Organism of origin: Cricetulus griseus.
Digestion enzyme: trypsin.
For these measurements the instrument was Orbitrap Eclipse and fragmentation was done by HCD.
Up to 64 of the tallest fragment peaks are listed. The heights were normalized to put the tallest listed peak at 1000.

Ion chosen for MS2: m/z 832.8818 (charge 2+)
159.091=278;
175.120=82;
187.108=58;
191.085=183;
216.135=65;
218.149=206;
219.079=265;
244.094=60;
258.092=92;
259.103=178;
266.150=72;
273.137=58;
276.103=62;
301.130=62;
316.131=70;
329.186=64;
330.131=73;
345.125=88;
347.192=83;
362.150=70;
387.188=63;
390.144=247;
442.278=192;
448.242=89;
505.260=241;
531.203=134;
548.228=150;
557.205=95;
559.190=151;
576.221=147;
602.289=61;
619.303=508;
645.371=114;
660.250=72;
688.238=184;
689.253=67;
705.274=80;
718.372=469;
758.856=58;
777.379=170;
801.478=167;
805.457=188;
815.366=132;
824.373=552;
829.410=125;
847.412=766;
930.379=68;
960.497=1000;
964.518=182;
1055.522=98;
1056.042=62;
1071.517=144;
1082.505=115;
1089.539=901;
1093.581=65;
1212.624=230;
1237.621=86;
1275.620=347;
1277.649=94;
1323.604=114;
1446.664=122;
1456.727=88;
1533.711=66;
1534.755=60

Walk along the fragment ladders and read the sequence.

The precursor at m/z 832.8818, charge 2+, has a neutral mass of 1663.749 Da.

y series, reading in from the C-terminus, initial value water plus a proton (19.018):
y2 218.149: +199.131 = a gap (could be A + K, in either order)
y3 347.192: +129.043 = E
y4 448.242: +101.050 = T
y5 505.260: +57.018 = G
y6 619.303: +114.043 = N
y7 718.372: +99.069 = V
y8 847.412: +129.040 = E
y9 960.497: +113.085 = L/I
y10 1089.539: +129.042 = E
y11 1275.620: +186.081 = W
y? 1533.711: +258.091 = tentatively E + E
Last y ion to whole peptide (MH+): 131.05 = M

Series: b; read from: N-terminus; start: a proton (1.007):
b2 219.079: +218.072 = a gap (could be A + M(+15.99), or M + S, in either order)
b3 276.103: +57.024 = G
b4 390.144: +114.041 = N
b5 576.221: +186.077 = W

b 219.079 plus y 1533.711 differs from the neutral mass plus two protons by 87.03 = S

That gives MSGNWELEVNGTE(199.131 Da); these steps do not settle the rest. L is written for L/I.

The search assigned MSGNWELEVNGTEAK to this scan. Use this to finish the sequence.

199.131 = AK (calculated 199.132)
Its calculated mass is 1663.751 Da, and the precursor gives 1663.749.

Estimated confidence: 0.99
Fragment assignments:
- y2, 218.149
- y3, 347.192
- y4, 448.242
- y5, 505.260
- y6, 619.303
- y7, 718.372
- y8, 847.412
- y9, 960.497
- y10, 1089.539
- y11, 1275.620
- y14, 1533.711
- b2, 219.079
- b3, 276.103
- b4, 390.144
- b5, 576.221
- y8-H2O, 829.410
- b3-H2O, 258.092
- b5-NH3, 559.190
- b6-NH3, 688.238
- a2, 191.085
- a4, 362.150
- a5, 548.228
- precursor-NH3++, 824.373
- internal-SGN, 259.103
- internal-NW-CO, 273.137
- internal-NW, 301.130
- internal-WE, 316.131
- immonium W, 159.091